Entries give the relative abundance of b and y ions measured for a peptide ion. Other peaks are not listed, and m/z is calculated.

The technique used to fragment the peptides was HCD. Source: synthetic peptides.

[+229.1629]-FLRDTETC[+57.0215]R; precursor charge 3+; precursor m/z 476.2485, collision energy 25
175.119 59 y1
323.716 40 b3(2+)
377.239 20 b1
381.229 100 b4(2+)
436.197 76 y3
490.323 28 b2
496.274 60 b6(2+)
546.798 46 b7(2+)
565.240 32 y4
626.813 93 b8(2+)
666.288 68 y5
781.315 31 y6

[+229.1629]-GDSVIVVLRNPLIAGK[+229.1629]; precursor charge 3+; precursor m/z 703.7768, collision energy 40
287.192 14 b1
376.276 33 y1
402.219 77 b2
433.297 74 y2
489.251 28 b3
504.334 100 y3
549.353 8 y8(2+)
584.866 52 b9(2+)
588.319 72 b4
605.895 6 y9(2+)
617.418 64 y4
641.888 19 b10(2+)
655.430 7 y10(2+)
690.414 9 b11(2+)
701.403 98 b5
704.964 8 y11(2+)
730.502 14 y5
746.956 19 b12(2+)
761.506 13 y12(2+)
800.472 91 b6
803.498 15 b13(2+)
811.040 4 y13(2+)
827.555 72 y6
839.017 8 b14(2+)
854.556 29 y14(2+)
867.527 5 b15(2+)
899.540 41 b7
912.069 4 y15(2+)
941.598 27 y7
1012.624 12 b8
1408.920 3 y11

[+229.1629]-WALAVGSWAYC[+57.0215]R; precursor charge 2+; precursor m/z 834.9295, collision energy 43
175.119 57 y1
335.150 15 y2
416.250 99 b1
487.287 100 b2
498.213 13 y3
569.250 11 y4
600.371 62 b3
671.408 69 b4
755.329 6 y5
770.476 19 b5
827.498 18 b6
842.361 4 y6
899.383 14 y7
914.530 20 b7
998.451 9 y8
1069.488 8 y9
1182.572 7 y10
1253.609 10 y11
1494.740 2 b11

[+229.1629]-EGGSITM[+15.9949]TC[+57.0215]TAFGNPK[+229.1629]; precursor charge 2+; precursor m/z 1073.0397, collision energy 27
359.213 17 b1
376.276 6 y1
416.234 5 b2
473.256 5 b3
473.328 100 y2
560.288 12 b4
587.371 11 y3
644.393 26 y4
673.372 21 b5
774.419 11 b6
791.461 17 y5
862.498 9 y6
893.937 1 y15(2+)
921.455 5 b7
963.546 7 y7
1022.503 4 b8
1123.577 7 y8
1182.533 2 b9
1224.624 5 y9
1283.581 3 b10
1371.660 1 y10
1472.708 2 y11
1501.686 3 b12
1558.708 2 b13
1672.751 5 b14

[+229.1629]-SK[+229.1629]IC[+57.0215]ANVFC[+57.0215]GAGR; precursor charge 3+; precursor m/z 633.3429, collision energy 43
175.119 68 y1
232.140 7 y2
303.178 6 y3
317.202 13 b1
337.734 19 b2(2+)
360.199 18 y4
394.276 13 b3(2+)
474.291 35 b4(2+)
509.810 17 b5(2+)
520.230 17 y5
566.831 100 b6(2+)
616.365 24 b7(2+)
667.298 21 y6
674.460 7 b2
689.899 8 b8(2+)
766.366 8 y7
862.455 5 b12(2+)
880.409 11 y8
951.447 8 y9
1111.477 11 y10
1224.561 5 y11

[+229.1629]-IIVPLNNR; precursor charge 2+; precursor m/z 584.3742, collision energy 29
175.119 21 y1
289.162 3 y2
343.254 74 b1
403.205 1 y3
456.338 47 b2
555.407 100 b3
613.342 56 y5
712.410 36 y6
765.544 20 b5
825.494 87 y7
879.586 13 b6
993.629 9 b7

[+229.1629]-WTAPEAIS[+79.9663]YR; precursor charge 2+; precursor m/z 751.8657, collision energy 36
175.119 92 y1
338.182 45 y2
416.250 83 b1
517.297 80 b2
588.334 100 b3
685.387 3 b4
814.430 52 b5
885.467 28 b6
998.551 5 b7

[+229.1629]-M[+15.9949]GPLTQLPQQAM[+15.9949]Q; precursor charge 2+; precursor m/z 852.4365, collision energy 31
147.076 10 y1
294.112 39 y2
365.149 12 y3
377.206 8 b1
434.227 3 b2
493.208 7 y4
644.364 11 b4
718.319 49 y6
745.412 11 b5
831.403 6 y7
873.470 49 b6
986.554 100 b7
1211.666 9 b9
1339.724 7 b10
1410.761 5 b11

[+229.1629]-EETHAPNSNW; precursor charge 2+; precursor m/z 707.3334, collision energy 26
205.097 1 y1
319.140 3 y2
359.213 2 b1
399.203 6 b5(2+)
406.172 2 y3
413.186 7 y7(2+)
447.730 2 b6(2+)
488.255 6 b2
504.751 15 b7(2+)
548.267 12 b8(2+)
589.303 9 b3
605.289 36 b9(2+)
617.268 55 y5
688.305 17 y6
726.362 47 b4
797.399 100 b5
825.364 2 y7
926.411 2 y8
1008.495 3 b7
1095.527 2 b8

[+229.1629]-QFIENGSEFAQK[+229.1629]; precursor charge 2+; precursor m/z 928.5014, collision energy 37
358.229 100 b1
376.276 62 y1
504.334 35 y2
505.297 84 b2
575.371 35 y3
618.381 39 b3
722.440 26 y4
747.424 33 b4
851.482 10 y5
861.467 18 b5
918.488 10 b6
938.514 8 y6
995.536 20 y7
1005.520 11 b7
1109.579 18 y8
1134.563 19 b8
1238.621 19 y9
1281.631 12 b9
1351.706 8 y10
1352.668 14 b10
1480.727 6 b11
1498.774 11 y11

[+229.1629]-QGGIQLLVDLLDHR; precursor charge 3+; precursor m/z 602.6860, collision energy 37
156.593 3 y2(2+)
175.119 21 y1
312.178 90 y2
358.229 4 b1
427.205 8 y3
472.272 50 b3
540.289 12 y4
585.356 50 b4
653.373 28 y5
713.414 100 b5
768.400 44 y6
826.498 53 b6
867.468 42 y7
939.582 13 b7
980.552 17 y8
1093.636 9 y9
1153.678 5 b9

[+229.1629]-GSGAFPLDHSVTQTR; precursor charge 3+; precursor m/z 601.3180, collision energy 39
175.119 25 y1
276.167 3 y2
287.192 3 b1
374.224 4 b2
404.225 4 y3
414.720 14 y7(2+)
431.245 16 b3
472.233 4 y8(2+)
502.282 90 b4
505.273 18 y4
556.290 7 b9(2+)
577.302 9 y10(2+)
599.806 5 b10(2+)
604.341 25 y5
649.351 100 b5
691.373 62 y6
828.432 34 y7
859.488 9 b7
943.459 21 y8
974.514 25 b8
1056.543 8 y9
1153.596 9 y10